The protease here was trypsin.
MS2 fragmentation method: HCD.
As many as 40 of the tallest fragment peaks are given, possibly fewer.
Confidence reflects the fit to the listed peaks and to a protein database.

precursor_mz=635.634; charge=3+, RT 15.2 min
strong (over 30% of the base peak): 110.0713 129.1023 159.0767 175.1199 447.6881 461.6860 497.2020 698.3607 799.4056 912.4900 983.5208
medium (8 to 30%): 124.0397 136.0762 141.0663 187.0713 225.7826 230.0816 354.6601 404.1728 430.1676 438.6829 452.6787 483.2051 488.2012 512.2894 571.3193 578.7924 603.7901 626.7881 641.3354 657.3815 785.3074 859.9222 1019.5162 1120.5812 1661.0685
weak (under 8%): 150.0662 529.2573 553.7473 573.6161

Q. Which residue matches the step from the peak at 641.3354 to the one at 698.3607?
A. It works out to 57.0253, which fits glycine (G) (residue mass 57.0215).

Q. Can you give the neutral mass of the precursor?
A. First m/z − 1.00728, then × 3: 1903.880 Da.

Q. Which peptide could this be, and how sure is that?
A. GEN[Deamidated]GHTSTHALTGETVHR [0.90]

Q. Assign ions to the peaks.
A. 110.0713 (immonium H), 159.0767 (a2), 175.1199 (y1), 187.0713 (b2), 452.6787 (b9-H2O 2+), 461.6860 (b9 2+), 488.2012 (b10-H2O 2+), 497.2020 (b10 2+), 512.2894 (y4), 553.7473 (b11 2+), 641.3354 (y5), 698.3607 (y6), 785.3074 (b8), 799.4056 (y7), 859.9222 (y16 2+), 912.4900 (y8), 983.5208 (y9), 1120.5812 (y10)

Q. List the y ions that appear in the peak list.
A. y1, y4, y5, y6, y7, y8, y9, y10 and y16.

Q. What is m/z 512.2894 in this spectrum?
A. m/z 512.2894 = y4; the last 4 residues (TVHR), charge 1+.

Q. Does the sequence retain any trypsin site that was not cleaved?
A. Zero missed sites.

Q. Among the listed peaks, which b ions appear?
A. b2, b8, b9, b10 and b11.